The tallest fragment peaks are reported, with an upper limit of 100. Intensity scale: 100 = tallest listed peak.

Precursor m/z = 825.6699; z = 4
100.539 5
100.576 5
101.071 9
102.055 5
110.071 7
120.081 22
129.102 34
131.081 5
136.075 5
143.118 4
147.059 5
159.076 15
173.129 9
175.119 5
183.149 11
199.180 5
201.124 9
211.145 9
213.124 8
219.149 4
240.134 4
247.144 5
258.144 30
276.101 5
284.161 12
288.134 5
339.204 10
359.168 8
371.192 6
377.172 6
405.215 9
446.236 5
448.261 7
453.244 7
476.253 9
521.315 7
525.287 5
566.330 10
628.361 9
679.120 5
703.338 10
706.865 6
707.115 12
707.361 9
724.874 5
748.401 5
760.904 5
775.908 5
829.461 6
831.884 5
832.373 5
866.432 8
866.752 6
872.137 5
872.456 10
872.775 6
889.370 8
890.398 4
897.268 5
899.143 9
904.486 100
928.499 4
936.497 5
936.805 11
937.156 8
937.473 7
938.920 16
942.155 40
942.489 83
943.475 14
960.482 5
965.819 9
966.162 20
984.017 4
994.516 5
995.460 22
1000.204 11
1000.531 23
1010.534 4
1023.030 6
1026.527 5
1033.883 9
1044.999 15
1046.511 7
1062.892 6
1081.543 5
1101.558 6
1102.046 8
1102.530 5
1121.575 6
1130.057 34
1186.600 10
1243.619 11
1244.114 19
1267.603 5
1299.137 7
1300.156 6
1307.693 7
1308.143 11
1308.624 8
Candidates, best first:
  SAVFAPLQNLGLVIVDEEHDASYKQESSPR, almost certain
Formula: C145H227N39O49 | Error: +1.1 ppm | Matched intensity: 47% | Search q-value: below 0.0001 | Source protein: Replication restart protein PriA (priA, B2ULA1) | Taxon: Akkermansia muciniphila | Observed mass: 3298.650 Da
Ions assigned: 942.49 y25^3 iso1; 942.16 y25^3; 1130.06 y20^2; 258.14 b3; 995.46 y17^2; 120.08 imm F; 966.16 y26^3 iso1; 1244.11 y22^2 iso1; 938.92 y16^2; 159.08 b2; 1045.00 y18^2; 1243.62 y22^2; 566.33 int(PLQNL); 1186.60 y21^2; 339.20 int(PLQ); 703.34 y6; 476.25 b5; 405.22 b4; 101.07 imm Q; 965.82 y26^3; 866.43 b24^3; 889.37 y15^2; 448.26 a5; 1299.14 y23-NH3^2; 110.07 imm H; 453.24 int(PLQN); 1101.56 y19^2; 446.24 y4; 175.12 y1; 136.08 imm Y; 102.06 imm E; 831.88 y14^2; 1081.54 y9; 131.08 a2; 1267.60 y11; 240.13 b3-H2O; 928.50 b9

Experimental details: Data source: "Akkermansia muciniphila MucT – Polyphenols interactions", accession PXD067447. Taxon: Akkermansia muciniphila ATCC BAA-835. Experimental condition: strain: MucT (ATCC BAA-835); material: cells; medium: basal medium; treatment: vehicle control; time: 21 h. Cleavage enzyme: trypsin. MS2 spectra: HCD, acquired on Orbitrap Exploris 480.